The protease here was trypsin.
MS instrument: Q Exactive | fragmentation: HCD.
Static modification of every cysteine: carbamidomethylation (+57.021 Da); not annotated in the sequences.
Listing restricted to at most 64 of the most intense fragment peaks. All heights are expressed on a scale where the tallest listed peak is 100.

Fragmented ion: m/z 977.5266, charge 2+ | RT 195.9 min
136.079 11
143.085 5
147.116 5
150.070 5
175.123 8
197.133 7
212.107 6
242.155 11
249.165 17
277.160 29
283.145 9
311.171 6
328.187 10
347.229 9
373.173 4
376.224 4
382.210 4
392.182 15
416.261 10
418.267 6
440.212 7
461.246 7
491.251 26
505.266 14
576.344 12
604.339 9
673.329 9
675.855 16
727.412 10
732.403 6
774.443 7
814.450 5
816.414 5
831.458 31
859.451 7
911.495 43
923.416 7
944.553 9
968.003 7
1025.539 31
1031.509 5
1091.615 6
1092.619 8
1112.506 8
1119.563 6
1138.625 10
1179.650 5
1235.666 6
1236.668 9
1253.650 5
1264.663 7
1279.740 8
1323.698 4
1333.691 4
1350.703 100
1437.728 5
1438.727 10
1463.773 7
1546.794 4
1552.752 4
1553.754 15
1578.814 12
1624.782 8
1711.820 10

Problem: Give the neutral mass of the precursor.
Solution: Multiplying (m/z − 1.00728) by 2 gives a neutral mass of 1953.039 Da.

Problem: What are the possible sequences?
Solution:
* YLVDLPDINPSPVDLQR [fairly high, 90%]

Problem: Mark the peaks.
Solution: 416.261 [y3] | 727.412 [y6] | 814.450 [y7] | 911.495 [y8] | 1025.539 [y9] | 1138.625 [y10] | 1253.650 [y11] | 1350.703 [y12] | 675.855 [y12++] | 732.403 [y13++] | 1578.814 [y14] | 376.224 [b3] | 491.251 [b4] | 604.339 [b5] | 816.414 [b7] | 576.344 [a5] | 328.187 [int(LVD)] | 440.212 [int(PDIN)]

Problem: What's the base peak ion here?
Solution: Peak m/z 1350.703 -> y12: the last 12 residues (PDINPSPVDLQR), charge 1+.